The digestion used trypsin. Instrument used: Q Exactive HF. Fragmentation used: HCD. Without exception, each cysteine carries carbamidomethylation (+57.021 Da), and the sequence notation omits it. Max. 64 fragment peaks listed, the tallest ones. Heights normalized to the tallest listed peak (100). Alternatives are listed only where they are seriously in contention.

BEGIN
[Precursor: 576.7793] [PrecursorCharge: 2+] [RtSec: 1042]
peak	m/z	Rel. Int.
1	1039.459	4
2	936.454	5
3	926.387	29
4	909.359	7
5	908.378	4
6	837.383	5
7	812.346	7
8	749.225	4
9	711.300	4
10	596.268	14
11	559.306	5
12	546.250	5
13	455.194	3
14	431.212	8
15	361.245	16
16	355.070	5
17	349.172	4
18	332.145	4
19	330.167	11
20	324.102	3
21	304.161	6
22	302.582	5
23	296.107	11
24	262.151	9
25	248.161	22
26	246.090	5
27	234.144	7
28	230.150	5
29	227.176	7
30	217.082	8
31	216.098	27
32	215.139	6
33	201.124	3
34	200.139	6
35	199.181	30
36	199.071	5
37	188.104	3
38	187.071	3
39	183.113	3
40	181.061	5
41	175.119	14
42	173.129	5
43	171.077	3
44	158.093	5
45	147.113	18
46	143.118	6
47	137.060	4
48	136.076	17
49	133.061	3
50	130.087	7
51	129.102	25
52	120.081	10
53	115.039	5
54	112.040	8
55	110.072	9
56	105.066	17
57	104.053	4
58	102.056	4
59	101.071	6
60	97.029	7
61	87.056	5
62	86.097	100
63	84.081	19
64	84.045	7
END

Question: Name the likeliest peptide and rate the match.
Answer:
* IINTDYEER (99%)

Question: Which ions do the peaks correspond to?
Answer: Imm-L/I = 86.097, a_2 = 199.181, y_7 = 926.387, Imm-Y = 136.076, y_4 = 596.268, y_1 = 175.119, b_2 = 227.176, Imm-E-H2O = 84.045, y_6 = 812.346, y_7-NH3 = 909.359, y_2 = 304.161, y_1-NH3 = 158.093, Imm-N = 87.056, y_7-H2O = 908.378, y_5 = 711.300, y_8 = 1039.459, Imm-E = 102.056

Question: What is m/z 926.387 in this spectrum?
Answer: m/z 926.387 is labelled y_7, which refers to the last 7 residues (NTDYEER), charge 1+.